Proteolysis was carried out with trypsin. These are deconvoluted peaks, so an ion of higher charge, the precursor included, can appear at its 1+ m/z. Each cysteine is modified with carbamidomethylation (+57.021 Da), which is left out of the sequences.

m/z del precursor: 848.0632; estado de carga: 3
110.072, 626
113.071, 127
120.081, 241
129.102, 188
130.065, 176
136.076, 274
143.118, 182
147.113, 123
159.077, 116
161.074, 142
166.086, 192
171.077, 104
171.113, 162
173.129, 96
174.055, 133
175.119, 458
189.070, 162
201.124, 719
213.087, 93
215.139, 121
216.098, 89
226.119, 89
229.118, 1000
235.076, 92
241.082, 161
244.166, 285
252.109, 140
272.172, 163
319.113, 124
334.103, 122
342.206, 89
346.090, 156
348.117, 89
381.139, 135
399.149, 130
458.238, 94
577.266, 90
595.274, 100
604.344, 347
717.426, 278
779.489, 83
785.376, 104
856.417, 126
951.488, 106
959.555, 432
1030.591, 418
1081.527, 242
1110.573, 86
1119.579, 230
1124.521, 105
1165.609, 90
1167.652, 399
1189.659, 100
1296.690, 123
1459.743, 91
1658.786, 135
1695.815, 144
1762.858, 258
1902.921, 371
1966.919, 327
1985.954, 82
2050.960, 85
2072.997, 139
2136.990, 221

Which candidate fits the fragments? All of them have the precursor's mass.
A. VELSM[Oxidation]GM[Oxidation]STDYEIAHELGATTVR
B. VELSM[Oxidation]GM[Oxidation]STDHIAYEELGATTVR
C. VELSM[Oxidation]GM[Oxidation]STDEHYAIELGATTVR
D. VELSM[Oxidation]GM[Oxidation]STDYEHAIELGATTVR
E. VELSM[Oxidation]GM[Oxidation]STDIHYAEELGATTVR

D (VELSM[Oxidation]GM[Oxidation]STDYEHAIELGATTVR).

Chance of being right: 0.99
Explained peaks: 175.119 y1 | 604.344 y6 | 717.426 y7 | 959.555 y9 | 1030.591 y10 | 1167.652 y11 | 1296.690 y12 | 1459.743 y13 | 1762.858 y16 | 1966.919 y18 | 229.118 b2 | 342.206 b3 | 1658.786 y15-NH3 | 1902.921 y18-CH4SO | 2136.990 y20-CH4SO | 201.124 a2 | 143.118 int(LG-CO) | 171.113 int(LG) | 235.076 int(SM[Oxidation]) | 110.072 imm H | 136.076 imm Y